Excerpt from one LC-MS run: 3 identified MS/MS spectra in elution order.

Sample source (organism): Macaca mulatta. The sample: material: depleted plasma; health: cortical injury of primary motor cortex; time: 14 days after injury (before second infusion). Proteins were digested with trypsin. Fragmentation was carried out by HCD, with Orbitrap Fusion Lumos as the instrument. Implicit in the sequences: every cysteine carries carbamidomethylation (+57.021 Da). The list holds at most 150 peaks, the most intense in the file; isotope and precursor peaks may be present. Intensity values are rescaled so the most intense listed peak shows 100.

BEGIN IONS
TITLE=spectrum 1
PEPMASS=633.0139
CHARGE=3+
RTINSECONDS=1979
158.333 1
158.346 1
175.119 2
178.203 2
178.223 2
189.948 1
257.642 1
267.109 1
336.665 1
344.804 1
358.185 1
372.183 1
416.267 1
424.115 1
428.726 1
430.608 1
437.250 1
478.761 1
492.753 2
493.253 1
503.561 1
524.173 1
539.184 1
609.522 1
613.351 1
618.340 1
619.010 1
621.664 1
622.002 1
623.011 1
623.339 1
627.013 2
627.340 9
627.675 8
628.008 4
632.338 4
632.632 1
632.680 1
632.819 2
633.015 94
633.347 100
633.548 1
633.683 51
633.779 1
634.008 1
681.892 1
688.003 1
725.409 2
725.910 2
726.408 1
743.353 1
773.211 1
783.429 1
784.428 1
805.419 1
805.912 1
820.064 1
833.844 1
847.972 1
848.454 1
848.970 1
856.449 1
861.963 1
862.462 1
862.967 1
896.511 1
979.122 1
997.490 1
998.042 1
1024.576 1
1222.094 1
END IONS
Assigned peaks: y1+ 175.119, y3+ 416.267, y10++ 613.351, y11++ 681.892, y12++ 725.409, b6++ 336.665, b7+ 743.353, b7++ 372.183, b8+ 856.449, b8++ 428.726, b9++ 492.753, b14++ 805.419, b15++ 861.963, y6-NH3+ 783.429, y7-NH3+ 896.511, y8-NH3+ 1024.576, precursor-H2O+++ 627.013, precursor-NH3+++ 627.340, precursor+++ 633.015, b9++ isotope 493.253, precursor-NH3+++ isotope 627.675, precursor-NH3+++ 2nd isotope 628.008, precursor+++ isotope 633.347, precursor+++ 2nd isotope 633.683, y12++ isotope 725.910, y12++ 2nd isotope 726.408, y6-NH3+ isotope 784.428, b15++ isotope 862.462, b15++ 2nd isotope 862.967
Suggested sequence: SGFRSHALQLNNRQIR
Match confidence: 99%

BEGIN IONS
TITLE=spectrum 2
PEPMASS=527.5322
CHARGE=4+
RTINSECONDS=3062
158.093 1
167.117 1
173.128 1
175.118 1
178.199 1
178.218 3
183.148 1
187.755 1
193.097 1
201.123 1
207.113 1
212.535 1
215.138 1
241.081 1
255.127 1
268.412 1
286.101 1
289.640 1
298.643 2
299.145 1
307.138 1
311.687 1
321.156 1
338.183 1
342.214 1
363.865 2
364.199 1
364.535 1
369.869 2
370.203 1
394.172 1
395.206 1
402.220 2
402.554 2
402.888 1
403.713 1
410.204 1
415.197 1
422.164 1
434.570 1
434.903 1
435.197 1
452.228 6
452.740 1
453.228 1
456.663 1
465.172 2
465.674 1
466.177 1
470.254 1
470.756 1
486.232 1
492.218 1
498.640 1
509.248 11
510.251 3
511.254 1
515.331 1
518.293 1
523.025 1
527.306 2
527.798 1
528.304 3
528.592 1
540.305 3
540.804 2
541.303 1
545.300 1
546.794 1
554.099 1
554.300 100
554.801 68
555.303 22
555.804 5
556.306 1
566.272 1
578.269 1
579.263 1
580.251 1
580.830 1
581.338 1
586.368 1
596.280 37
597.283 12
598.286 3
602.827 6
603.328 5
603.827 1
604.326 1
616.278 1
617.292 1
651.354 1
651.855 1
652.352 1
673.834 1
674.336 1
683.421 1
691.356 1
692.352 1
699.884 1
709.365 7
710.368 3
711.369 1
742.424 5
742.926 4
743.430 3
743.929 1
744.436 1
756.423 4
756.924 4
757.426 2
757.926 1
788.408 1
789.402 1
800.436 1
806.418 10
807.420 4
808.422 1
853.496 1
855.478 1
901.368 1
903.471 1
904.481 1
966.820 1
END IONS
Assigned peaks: y1+ 175.118, y2+ 338.183, y3+ 395.206, y4+ 452.228, y5+ 509.248, y5++ 255.127, y6+ 596.280, y6++ 298.643, y7+ 709.365, y8+ 806.418, y8++ 403.713, y9+ 903.471, b3+ 415.197, b4+ 486.232, b8++ 470.254, b10++ 554.300, b10+++ 369.869, b11++ 602.827, b11+++ 402.220, b12++ 651.354, b12+++ 434.570, b13++ 699.884, b14++ 756.423, y1-NH3+ 158.093, y2-NH3+ 321.156, y4-NH3+ 435.197, y5-NH3+ 492.218, y6-H2O+ 578.269, y6-H2O++ 289.640, y7-H2O+ 691.356, y8-H2O+ 788.408, b10-H2O++ 545.300, precursor-H2O++++ 523.025, internal SL-CO 173.128, internal SL 201.123, y6++ isotope 299.145, b10+++ isotope 370.203, b11+++ isotope 402.554, b11+++ 2nd isotope 402.888, b12+++ isotope 434.903, y4+ isotope 453.228, b8++ isotope 470.756, y5+ isotope 510.251, y5+ 2nd isotope 511.254, b10++ isotope 554.801, b10++ 2nd isotope 555.303, b10++ 3rd isotope 555.804, y6+ isotope 597.283, y6+ 2nd isotope 598.286, b11++ isotope 603.328, b11++ 2nd isotope 603.827, b11++ 3rd isotope 604.326, b12++ isotope 651.855, b12++ 2nd isotope 652.352, y7+ isotope 710.368, y7+ 2nd isotope 711.369, b14++ isotope 756.924, b14++ 2nd isotope 757.426, b14++ 3rd isotope 757.926, y8+ isotope 807.420, y8+ 2nd isotope 808.422, y9+ isotope 904.481
Suggested sequence: REEAPSLRPAPPPISGGGYR
Match confidence: 90%

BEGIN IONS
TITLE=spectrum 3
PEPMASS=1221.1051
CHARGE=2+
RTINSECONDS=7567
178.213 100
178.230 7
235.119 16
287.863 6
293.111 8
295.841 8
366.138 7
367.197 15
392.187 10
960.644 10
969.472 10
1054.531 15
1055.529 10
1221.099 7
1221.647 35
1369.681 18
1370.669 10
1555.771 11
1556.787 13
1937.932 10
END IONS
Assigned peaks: y3+ 367.197, y9+ 1054.531, y12+ 1369.681, y14+ 1555.771, b2+ 293.111, b3+ 392.187, y9+ isotope 1055.529, y14+ isotope 1556.787
Suggested sequence: EYVLPHFSVSVEPESNFIGYK
Match confidence: 90%